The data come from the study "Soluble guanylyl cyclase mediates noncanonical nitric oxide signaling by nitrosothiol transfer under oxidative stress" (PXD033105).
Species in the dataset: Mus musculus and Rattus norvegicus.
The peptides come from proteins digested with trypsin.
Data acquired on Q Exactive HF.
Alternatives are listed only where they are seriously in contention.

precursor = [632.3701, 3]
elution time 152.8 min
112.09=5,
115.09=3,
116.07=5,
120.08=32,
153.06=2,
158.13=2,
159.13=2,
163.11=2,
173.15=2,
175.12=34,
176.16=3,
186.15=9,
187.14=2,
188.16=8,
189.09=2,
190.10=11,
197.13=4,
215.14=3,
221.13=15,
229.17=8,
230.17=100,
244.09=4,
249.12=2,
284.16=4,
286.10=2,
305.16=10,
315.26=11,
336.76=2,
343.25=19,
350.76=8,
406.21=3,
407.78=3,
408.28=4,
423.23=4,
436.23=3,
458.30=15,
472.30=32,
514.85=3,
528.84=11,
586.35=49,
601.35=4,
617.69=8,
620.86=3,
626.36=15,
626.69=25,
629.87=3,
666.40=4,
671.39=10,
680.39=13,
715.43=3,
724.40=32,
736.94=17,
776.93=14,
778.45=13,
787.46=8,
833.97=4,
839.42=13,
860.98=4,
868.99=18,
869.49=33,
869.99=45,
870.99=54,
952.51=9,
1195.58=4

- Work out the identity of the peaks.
  175.12 y1 +R, 423.23 y3 +TF, 724.40 y6 +STL, 839.42 y7 +D, 952.51 y8 +I, 1195.58 y10 +NE, 776.93 y11++ +K(+229.16), 343.25 b1 +(+229.16)-I, 350.76 b2++ +K(+229.16), 407.78 b3++ +N, 472.30 b4++ +E, 528.84 b5++ +I, 586.35 b6++ +D, 629.87 b7++ +S, 680.39 b8++ +T, 736.94 b9++ +L, 787.46 b10++ +T, 305.16 y2-NH3, 406.21 y3-NH3, 620.86 b7-H2O++, 671.39 b8-H2O++, 778.45 b10-H2O++, 315.26 a1, 626.36 p-H2O+++, 626.69 p-NH3+++, 187.14 internal-TL-CO, 189.09 internal-ST, 197.13 internal-TL-H2O, 215.14 internal-TL, 221.13 internal-TF-CO, 244.09 internal-NE, 249.12 internal-TF, 601.35 internal-K(+229.16)NE, 112.09 Imm-R-NH3, 120.08 Imm-F, 230.17 tag ion

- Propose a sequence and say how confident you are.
  #1 (+229.16)-IK(+229.16)NEIDSTLTFR | 99%

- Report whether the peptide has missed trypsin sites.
  The enzyme failed to cut after K2, giving a count of 1.

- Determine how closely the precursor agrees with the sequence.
  Error in ppm: -2.4 (calculated m/z 632.3716).

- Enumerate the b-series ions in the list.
  b1, b2, b3, b4, b5, b6, b7, b8, b9 and b10.